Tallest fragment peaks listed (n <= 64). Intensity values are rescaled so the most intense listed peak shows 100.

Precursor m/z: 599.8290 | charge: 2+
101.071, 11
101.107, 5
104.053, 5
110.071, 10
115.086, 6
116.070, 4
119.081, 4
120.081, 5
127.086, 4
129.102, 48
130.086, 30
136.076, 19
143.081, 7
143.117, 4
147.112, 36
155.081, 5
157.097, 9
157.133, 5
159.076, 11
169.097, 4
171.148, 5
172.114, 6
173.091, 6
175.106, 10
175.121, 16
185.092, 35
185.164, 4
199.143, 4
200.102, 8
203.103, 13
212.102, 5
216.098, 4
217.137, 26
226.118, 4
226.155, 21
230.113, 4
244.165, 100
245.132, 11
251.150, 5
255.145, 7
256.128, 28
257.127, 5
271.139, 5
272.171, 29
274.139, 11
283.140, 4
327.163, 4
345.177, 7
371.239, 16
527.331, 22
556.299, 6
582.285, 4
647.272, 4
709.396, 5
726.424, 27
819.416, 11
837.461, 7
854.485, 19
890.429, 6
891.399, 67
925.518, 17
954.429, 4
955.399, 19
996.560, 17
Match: TTAAQQAGVVPR (very high, 99%)
Chemical formula: C50H87N17O17; Calculated monoisotopic mass: 1197.6466 Da; Explained intensity: 36%; Backbone bonds with an ion: 8 of 11; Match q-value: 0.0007; Measured neutral mass: 1197.643 Da; Order taken from the database: Q6-A7, G8-V9
Explained peaks: 175.121 y1, 272.171 y2, 371.239 y3, 527.331 y5, 726.424 y7, 854.485 y8, 925.518 y9, 996.560 y10, 203.103 b2, 274.139 b3, 345.177 b4, 255.145 y2-NH3, 709.396 y7-NH3, 837.461 y8-NH3, 185.092 b2-H2O, 256.128 b3-H2O, 327.163 b4-H2O, 175.106 a2, 257.127 int(QAG), 271.139 int(AAQ), 101.071 Imm-Q

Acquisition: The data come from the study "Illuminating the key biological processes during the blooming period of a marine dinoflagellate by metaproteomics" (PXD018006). Origin (species): Prorocentrum donghaiense. The digestion used trypsin. The instrument in this experiment was Q Exactive HF; ions were fragmented by HCD.